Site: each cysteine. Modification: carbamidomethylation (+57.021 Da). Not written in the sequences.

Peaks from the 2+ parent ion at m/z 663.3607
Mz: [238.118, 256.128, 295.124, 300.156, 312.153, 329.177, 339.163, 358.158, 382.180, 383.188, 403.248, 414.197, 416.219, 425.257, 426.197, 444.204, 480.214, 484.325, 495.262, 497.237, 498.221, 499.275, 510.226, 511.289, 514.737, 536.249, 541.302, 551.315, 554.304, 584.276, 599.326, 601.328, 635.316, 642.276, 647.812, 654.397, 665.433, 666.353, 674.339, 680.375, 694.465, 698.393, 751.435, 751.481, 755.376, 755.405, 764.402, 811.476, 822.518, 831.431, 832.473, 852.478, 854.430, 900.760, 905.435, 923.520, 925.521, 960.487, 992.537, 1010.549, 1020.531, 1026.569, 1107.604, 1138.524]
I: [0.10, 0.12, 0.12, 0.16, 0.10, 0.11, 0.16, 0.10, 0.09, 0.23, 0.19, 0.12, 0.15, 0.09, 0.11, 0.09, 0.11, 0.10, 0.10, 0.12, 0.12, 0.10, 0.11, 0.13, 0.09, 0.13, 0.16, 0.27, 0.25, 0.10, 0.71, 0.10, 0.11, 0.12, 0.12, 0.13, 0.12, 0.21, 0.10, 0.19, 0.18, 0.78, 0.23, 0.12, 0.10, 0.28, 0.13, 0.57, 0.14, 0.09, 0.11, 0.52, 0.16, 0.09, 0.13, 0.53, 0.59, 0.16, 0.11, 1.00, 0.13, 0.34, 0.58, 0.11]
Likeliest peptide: ADLTNLVSSHIR
ID confidence: high
Molecular formula: C56H96N18O19
Theoretical neutral mass: 1324.7099 Da
Mass error: -2.3 ppm
Intensity explained: 29%
Bond coverage: 6 of 11
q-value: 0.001
Stretches of unproven order: A1-L3, H10-R12
Interpreted peaks: 300.156 b3, 383.188 b4-H2O, 425.257 y3, 495.262 y4-NH3, 497.237 b5-H2O, 498.221 b5-NH3, 599.326 y5, 698.393 y6, 811.476 y7, 925.521 y8, 1026.569 y9

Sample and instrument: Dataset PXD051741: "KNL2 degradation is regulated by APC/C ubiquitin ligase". Sample from Arabidopsis thaliana. Conditions of this sample: extract: IgG bead affinity purification, in-gel tryptic digest. Enzymatic digestion was performed using trypsin. Spectra were acquired on maXis.